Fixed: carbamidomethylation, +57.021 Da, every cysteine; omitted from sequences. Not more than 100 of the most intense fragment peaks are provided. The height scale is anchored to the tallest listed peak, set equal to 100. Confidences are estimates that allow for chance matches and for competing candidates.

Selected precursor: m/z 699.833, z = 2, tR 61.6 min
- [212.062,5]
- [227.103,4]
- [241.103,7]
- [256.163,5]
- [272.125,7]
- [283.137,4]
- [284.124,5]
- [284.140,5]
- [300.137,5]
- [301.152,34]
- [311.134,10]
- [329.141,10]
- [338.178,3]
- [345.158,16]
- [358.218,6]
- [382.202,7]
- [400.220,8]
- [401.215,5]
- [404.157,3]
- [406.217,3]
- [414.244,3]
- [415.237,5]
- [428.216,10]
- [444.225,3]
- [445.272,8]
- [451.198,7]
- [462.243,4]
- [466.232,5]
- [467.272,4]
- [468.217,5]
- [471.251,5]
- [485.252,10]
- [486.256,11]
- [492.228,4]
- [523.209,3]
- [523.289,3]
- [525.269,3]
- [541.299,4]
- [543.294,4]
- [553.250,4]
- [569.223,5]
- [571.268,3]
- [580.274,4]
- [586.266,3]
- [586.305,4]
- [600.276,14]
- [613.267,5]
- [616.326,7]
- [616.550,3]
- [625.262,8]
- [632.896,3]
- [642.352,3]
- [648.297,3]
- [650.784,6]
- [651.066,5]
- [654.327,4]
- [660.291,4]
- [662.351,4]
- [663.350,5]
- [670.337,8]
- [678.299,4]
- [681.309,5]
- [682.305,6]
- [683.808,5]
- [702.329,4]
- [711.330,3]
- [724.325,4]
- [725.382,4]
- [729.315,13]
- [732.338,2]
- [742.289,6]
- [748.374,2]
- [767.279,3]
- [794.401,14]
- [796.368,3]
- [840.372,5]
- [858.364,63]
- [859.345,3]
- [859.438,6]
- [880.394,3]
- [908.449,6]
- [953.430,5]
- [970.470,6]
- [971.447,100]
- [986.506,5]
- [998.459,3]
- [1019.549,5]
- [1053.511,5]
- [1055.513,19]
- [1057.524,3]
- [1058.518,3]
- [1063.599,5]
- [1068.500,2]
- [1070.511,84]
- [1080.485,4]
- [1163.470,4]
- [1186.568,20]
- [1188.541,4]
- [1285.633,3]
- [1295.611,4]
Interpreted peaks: 338.178 = y2, 485.252 = y3, 600.276 = y4, 729.315 = y5, 858.364 = y6, 971.447 = y7, 1070.511 = y8, 329.141 = b4, 428.216 = b5, 541.299 = b6, 670.337 = b7, 468.217 = y3-NH3, 953.430 = y7-H2O, 311.134 = b4-H2O, 523.289 = b6-H2O, 301.152 = a4, 400.220 = a5, 256.163 = internal GVV, 272.125 = internal DGV
ID: GDGVVLEQ[Deamidated]DFYR
Posterior probability: 99%
Modifications: deamidation on Q8
Elemental formula: C62H91N15O22
Explained intensity: 49%
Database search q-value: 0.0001
From protein: Starch-binding associating with outer membrane (SAMN05444388_101373, A0A1M5GES7)
Protein's organism: Flavobacterium johnsoniae

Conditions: Organism(s): Flavobacterium johnsoniae. Recorded for this sample: medium: CYE medium. Enzyme: trypsin. The peptides were measured on timsTOF Pro.